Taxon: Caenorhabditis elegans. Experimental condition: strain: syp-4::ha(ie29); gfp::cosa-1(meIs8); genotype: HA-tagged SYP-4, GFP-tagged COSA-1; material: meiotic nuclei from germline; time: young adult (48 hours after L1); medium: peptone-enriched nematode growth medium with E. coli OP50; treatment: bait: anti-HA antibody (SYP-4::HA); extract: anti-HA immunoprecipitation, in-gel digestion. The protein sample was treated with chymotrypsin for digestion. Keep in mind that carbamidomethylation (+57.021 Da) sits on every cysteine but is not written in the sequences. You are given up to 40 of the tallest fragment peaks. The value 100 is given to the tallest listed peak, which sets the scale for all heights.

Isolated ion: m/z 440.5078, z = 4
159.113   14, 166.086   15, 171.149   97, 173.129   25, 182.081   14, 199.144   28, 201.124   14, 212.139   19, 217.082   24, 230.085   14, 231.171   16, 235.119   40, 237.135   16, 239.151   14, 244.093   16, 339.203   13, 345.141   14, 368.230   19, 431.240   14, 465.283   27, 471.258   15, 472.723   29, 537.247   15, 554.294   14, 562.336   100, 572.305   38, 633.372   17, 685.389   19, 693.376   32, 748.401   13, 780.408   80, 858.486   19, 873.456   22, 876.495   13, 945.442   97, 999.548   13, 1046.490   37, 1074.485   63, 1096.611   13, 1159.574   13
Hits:
- VVTDQKVIKDAPPHVL (firm)
Mass error: -1.1 ppm
Bond coverage: 8 of 15
Organism: Caenorhabditis elegans
Residues the ladder does not order: T3-I8, V15-L16
Annotated peaks: 171.149 = a2+, 199.144 = b2+, 231.171 = y2+, 345.141 = internal TDQ, 368.230 = y3+, 431.240 = internal PPHV, 465.283 = y4+, 471.258 = internal DQKV, 562.336 = y5+, 633.372 = y6+, 748.401 = y7+, 858.486 = y8-H2O+, 876.495 = y8+